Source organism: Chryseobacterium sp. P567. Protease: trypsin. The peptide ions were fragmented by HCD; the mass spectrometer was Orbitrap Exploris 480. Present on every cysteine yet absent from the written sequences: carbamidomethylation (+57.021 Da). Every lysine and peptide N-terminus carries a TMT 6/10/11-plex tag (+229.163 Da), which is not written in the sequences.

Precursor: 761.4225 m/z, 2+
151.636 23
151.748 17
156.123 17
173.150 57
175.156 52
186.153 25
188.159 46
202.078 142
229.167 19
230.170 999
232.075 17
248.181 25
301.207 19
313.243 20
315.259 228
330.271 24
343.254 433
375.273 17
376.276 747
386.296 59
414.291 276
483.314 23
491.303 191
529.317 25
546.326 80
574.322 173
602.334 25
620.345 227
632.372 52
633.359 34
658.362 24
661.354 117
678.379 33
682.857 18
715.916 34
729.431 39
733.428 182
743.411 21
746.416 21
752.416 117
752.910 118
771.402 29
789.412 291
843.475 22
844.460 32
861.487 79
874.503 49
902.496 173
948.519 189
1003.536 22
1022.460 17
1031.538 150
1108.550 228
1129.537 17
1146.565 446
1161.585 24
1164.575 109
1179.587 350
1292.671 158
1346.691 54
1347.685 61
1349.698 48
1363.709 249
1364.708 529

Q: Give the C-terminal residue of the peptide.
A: K, that is, lysine.

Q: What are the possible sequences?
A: LACSQIEDK
P(correct): 99%

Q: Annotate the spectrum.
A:
230.170	whole tag
232.075	internal-AC
315.259	a1+
343.254	b1+
376.276	y1+
386.296	a2+
414.291	b2+
491.303	y2+
546.326	a3+
574.322	b3+
602.334	y3-H2O+
620.345	y3+
633.359	a4+
661.354	b4+
733.428	y4+
752.416	precursor-H2O++
752.910	precursor-NH3++
771.402	b5-H2O+
789.412	b5+
843.475	y5-H2O+
844.460	y5-NH3+
861.487	y5+
874.503	a6+
902.496	b6+
948.519	y6+
1031.538	b7+
1108.550	y7+
1129.537	b8-NH3+
1146.565	b8+
1161.585	y8-H2O+
1179.587	y8+

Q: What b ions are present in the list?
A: b1, b2, b3, b4, b5, b6, b7 and b8.

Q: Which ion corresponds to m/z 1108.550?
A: The ion y7+ accounts for m/z 1108.550: the last 7 residues (CSQIEDK), charge 1+.

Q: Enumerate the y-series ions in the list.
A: y1, y2, y3, y4, y5, y6, y7 and y8.

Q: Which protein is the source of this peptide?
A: Acetyl-coenzyme A carboxylase carboxyl transferase subunit alpha (accA, A0A411DHZ3, Chryseobacterium indologenes), residues 33 to 41; number of other genes with the same peptide: 1.